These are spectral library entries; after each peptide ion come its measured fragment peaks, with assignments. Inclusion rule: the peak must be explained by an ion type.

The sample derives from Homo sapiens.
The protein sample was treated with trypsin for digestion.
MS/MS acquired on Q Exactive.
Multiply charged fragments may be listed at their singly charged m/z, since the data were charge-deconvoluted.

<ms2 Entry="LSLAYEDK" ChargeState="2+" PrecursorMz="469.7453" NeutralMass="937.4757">
<mz_array>147.112 157.133 173.128 183.112 185.128 201.123 207.113 235.106 262.140 296.197 364.152 373.172 391.182 408.141 554.247 625.281 738.365 807.380 825.397</mz_array>
<intensity_array>0.201 0.046 0.391 0.059 0.060 0.297 0.044 0.063 0.342 0.072 0.053 0.231 0.142 0.045 0.454 0.724 0.780 0.063 1.000</intensity_array>
<ann>"y1" "internal LA-CO" "a2" "b2-H2O" "internal LA" "b2" "internal AY-CO" "internal AY" "y2" "b3-H2O" "internal AYE" "y3-H2O" "y3" "internal YED" "y4" "y5" "y6" "y7-H2O" "y7"</ann>
</ms2>
Match confidence: high, 99%

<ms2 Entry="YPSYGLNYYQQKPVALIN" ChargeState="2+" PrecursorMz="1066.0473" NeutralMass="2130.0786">
<mz_array>228.134 233.128 246.144 261.123 268.164 348.153 381.247 396.258 493.206 494.329 626.391 795.369 941.398 958.425 1000.024 1121.492 1377.601</mz_array>
<intensity_array>0.295 0.364 0.381 0.482 1.000 0.324 0.551 0.243 0.387 0.320 0.518 0.420 0.423 0.488 0.397 0.435 0.535</intensity_array>
<ann>"y2-H2O" "a2" "y2" "b2" "internal PVA" "b3" "internal PVAL" "internal KPVA" "b4-H2O" "internal PVALI" "y6" "b7" "b8-NH3" "b8" "b17++" "b9" "b11"</ann>
</ms2>
Match confidence: fairly high, 95%

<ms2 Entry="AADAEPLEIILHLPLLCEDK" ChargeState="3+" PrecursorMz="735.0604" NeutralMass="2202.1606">
<mz_array>143.080 147.112 159.076 187.070 201.086 258.108 262.139 316.112 329.145 340.186 413.165 453.270 494.191 607.269 817.410 930.497 1067.550 1180.648 1293.729 1745.979 2061.085</mz_array>
<intensity_array>0.133 0.031 0.036 0.061 0.026 0.222 0.038 0.050 0.050 0.128 0.032 0.068 0.056 0.040 0.168 0.066 0.179 0.121 0.040 1.000 0.108</intensity_array>
<ann>"b2" "y1" "internal AD-CO" "internal AD" "internal AE" "b3" "y2" "internal DAE" "b4" "internal EPL" "internal DAEP" "internal PLEI" "y4" "y5" "y7" "y8" "y9" "y10" "y11" "y15" "y18"</ann>
</ms2>
Match confidence: high, 99%